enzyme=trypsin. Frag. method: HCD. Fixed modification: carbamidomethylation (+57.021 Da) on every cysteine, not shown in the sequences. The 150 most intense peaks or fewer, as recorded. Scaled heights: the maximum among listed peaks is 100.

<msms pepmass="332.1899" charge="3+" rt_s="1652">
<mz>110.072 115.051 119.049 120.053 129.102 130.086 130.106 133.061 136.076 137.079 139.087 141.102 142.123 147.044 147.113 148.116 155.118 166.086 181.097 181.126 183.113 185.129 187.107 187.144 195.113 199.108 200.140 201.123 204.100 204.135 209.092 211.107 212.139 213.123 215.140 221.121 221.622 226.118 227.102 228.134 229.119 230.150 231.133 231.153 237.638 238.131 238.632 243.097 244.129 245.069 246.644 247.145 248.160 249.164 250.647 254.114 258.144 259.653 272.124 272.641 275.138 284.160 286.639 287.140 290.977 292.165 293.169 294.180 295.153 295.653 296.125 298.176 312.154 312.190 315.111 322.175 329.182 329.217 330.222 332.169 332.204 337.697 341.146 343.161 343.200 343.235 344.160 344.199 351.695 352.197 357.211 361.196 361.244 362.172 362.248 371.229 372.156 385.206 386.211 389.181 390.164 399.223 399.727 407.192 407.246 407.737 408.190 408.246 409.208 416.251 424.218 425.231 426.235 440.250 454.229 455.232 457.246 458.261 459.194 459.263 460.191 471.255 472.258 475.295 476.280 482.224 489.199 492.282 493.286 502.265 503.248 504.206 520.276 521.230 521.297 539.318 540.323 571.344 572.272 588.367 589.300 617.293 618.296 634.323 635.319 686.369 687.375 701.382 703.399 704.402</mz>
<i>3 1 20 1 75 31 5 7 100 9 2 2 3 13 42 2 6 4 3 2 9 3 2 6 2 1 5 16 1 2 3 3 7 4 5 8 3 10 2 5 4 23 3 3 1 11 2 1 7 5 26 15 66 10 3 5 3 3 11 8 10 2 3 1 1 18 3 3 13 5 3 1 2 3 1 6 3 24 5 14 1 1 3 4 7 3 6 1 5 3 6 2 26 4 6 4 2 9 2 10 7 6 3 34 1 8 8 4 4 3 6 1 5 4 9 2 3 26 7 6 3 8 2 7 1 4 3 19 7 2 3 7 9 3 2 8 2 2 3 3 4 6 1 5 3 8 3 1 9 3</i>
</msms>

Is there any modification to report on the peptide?
None.

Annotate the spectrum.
{"147.113": "y1 +K", "248.160": "y2 +T", "361.244": "y3 +I", "181.126": "y3(2+)", "588.367": "y5 +IN", "703.399": "y6 +D", "416.251": "y7(2+) +K", "292.165": "b2 +YK", "407.192": "b3 +D", "204.100": "b3(2+)", "520.276": "b4 +I", "634.323": "b5 +N", "129.102": "y1-18", "130.086": "y1-17", "230.150": "y2-18", "231.133": "y2-17", "343.235": "y3-18", "458.261": "y4-17", "571.344": "y5-17", "686.369": "y6-17", "343.200": "y6-18(2+)", "407.246": "y7-18(2+)", "407.737": "y7-17(2+)", "275.138": "b2-17", "389.181": "b3-18", "390.164": "b3-17", "502.265": "b4-18", "503.248": "b4-17", "617.293": "b5-17", "492.282": "a4", "187.144": "IT-28 internal", "200.140": "IN-28 internal", "201.123": "DI-28 internal", "215.140": "IT internal", "228.134": "IN internal", "229.119": "DI internal", "244.129": "KD internal", "329.182": "NIT internal", "343.161": "DIN internal", "357.211": "KDI internal", "471.255": "KDIN internal", "136.076": "immonium Y", "130.106": "y1-18+i", "137.079": "immonium Y+i", "148.116": "y1+i", "231.153": "y2-18+i", "249.164": "y2+i", "293.169": "b2+i", "362.248": "y3+i", "459.263": "y4-17+i", "472.258": "KDIN internal+i", "493.286": "a4+i", "618.296": "b5-17+i", "687.375": "y6-17+i", "704.402": "y6+i"}

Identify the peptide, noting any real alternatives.
YKDINITK (0.99)

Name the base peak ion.
At m/z 136.076 the ion is immonium Y, which denotes the immonium ion of tyrosine.